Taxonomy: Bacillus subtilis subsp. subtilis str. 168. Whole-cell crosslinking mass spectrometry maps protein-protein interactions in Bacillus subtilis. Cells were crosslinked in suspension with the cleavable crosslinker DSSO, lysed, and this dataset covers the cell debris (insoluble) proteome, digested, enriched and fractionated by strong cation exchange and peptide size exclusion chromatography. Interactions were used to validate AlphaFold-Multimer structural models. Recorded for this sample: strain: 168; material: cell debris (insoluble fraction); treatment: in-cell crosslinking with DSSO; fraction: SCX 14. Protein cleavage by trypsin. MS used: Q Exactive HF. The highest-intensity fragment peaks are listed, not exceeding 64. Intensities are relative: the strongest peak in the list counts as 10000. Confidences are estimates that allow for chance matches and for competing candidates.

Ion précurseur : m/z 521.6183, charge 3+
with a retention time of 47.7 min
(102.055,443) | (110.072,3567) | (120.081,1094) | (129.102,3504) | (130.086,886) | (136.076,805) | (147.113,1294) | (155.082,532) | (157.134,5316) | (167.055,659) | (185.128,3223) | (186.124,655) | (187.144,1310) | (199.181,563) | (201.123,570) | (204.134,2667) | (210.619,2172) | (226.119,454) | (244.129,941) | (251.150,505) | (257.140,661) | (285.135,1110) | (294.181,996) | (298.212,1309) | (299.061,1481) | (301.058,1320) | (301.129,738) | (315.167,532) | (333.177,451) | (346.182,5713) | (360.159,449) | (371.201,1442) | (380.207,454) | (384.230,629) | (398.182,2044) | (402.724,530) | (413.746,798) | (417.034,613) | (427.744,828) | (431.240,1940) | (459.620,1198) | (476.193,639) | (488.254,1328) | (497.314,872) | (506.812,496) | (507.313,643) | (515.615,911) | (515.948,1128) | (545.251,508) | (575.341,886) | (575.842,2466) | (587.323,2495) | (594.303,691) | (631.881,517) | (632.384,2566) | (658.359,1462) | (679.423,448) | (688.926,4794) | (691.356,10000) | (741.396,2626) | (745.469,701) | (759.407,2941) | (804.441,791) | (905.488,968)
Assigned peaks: 110.072 (Imm-H) | 120.081 (Imm-F) | 129.102 (y1-H2O) | 130.086 (y1-NH3) | 136.076 (Imm-Y) | 147.113 (y1) | 226.119 (b2-H2O) | 244.129 (b2) | 257.140 (int. HF-CO) | 285.135 (int. HF) | 294.181 (y2) | 301.129 (int. YH) | 346.182 (y5++) | 360.159 (int. DIM) | 371.201 (b7-H2O++) | 380.207 (b7++) | 398.182 (int. PYH) | 402.724 (y6++) | 427.744 (b8-H2O++) | 431.240 (y3) | 488.254 (b4) | 515.615 (prec-H2O+++) | 515.948 (prec-NH3+++) | 545.251 (int. PYHF) | 587.323 (b5) | 594.303 (y4) | 658.359 (b6) | 691.356 (y5) | 741.396 (b7-H2O) | 759.407 (b7) | 804.441 (y6) | 905.488 (y7)
Sequences that fit:
- KDIMVATLPYHFK - secure
PTMs: none
Molecular formula: C74H115N17O18S
Mass error: +0.3 ppm
Explained intensity: 57%
Bond coverage: 10 of 12
Protein match: Potassium transporter KimA (kimA, P96589)
Protein's organism: Bacillus subtilis
Neutral mass: 1561.833 Da